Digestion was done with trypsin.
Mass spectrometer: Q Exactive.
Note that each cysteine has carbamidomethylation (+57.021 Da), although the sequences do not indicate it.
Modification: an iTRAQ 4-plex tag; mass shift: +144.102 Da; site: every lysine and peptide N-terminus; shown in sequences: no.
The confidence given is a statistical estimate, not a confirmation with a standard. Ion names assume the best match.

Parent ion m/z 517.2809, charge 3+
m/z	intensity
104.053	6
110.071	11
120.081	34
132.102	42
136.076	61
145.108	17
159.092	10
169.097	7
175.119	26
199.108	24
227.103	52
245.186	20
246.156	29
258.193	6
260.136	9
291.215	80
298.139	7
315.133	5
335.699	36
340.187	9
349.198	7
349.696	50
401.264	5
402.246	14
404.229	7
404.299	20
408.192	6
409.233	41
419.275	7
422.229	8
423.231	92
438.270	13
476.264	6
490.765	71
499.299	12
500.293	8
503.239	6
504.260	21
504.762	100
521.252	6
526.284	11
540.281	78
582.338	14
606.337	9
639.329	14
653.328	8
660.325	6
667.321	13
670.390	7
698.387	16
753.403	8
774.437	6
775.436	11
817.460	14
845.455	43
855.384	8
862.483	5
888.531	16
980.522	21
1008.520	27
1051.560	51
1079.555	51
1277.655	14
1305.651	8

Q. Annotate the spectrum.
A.
504.762  b6 2+
423.231  b5 2+
540.281  b7 2+
136.076  immonium Y
227.103  int PE
1051.560  a7
1079.555  b7
349.696  b4 2+
845.455  b5
132.102  y1
120.081  immonium F
1008.520  b6
199.108  int PE-CO
980.522  a6
245.186  y2
145.108  intact tag
698.387  b4
817.460  a5
1277.655  a9
438.270  b2
110.071  immonium H
340.187  int PEL
1305.651  b9
653.328  b9 2+
298.139  int APE
169.097  int AP
670.390  a4
408.192  int PYF

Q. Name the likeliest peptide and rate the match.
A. RHPYFYAPELL
Certainty: almost certain

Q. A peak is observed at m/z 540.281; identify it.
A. m/z: 540.281 | Ion: b7 2+ | Description: the first 7 residues (RHPYFYA), charge 2+

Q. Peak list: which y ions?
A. y1 and y2.